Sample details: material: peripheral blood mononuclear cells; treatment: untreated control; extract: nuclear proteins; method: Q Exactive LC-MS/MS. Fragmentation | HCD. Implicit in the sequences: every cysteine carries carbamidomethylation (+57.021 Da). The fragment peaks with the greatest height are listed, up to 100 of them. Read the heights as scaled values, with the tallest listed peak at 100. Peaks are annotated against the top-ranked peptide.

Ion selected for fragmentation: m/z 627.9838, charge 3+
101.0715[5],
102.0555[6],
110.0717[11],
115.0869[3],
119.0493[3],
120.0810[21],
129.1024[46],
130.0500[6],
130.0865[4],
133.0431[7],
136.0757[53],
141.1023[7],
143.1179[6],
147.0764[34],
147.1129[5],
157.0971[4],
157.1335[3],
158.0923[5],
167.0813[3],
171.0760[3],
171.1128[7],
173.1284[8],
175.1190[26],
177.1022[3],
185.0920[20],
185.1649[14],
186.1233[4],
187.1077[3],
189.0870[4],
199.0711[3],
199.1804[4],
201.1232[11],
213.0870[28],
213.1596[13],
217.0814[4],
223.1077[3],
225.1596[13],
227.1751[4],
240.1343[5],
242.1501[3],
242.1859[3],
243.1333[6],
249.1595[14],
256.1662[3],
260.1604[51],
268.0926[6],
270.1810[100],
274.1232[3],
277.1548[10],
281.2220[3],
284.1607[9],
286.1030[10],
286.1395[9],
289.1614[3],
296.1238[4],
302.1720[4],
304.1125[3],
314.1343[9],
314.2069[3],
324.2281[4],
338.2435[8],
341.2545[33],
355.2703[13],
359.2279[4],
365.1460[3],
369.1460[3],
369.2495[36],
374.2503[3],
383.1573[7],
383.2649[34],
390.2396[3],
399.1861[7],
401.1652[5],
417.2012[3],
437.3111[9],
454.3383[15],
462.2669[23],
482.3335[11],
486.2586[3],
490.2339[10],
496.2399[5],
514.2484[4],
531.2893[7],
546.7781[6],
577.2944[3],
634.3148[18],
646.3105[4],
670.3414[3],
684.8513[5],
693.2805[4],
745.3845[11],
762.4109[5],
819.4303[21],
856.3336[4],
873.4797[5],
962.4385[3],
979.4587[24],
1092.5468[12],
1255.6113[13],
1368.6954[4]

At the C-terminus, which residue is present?
Arginine (R).

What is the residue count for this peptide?
Its length is 17 residues.

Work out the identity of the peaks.
175.12 [y(1)] | 462.27 [y(4)] | 577.29 [y(5)] | 634.31 [y(6)] | 762.41 [y(7)] | 819.43 [y(8)] | 979.46 [y(9)] | 490.23 [y(9)(2+)] | 1092.55 [y(10)] | 546.78 [y(10)(2+)] | 1255.61 [y(11)] | 1368.70 [y(12)] | 684.85 [y(12)(2+)] | 213.09 [b(2)] | 314.13 [b(3)] | 401.17 [b(4)] | 514.25 [b(5)] | 158.09 [y(1)-17] | 745.38 [y(7)-17] | 962.44 [y(9)-17] | 296.12 [b(3)-18] | 383.16 [b(4)-18] | 496.24 [b(5)-18] | 185.09 [a(2)] | 286.14 [a(3)] | 486.26 [a(5)] | 284.16 [internal TSI-18] | 286.10 [internal DTS-18] | 302.17 [internal TSI] | 304.11 [internal DTS] | 314.21 [internal SII] | 390.24 [internal IIY] | 417.20 [internal DTSI] | 133.04 [Imm-C(cam)] | 136.08 [Imm-Y]

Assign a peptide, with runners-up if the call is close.
PDTSIIYLCGKGDSSIR
How sure: 99%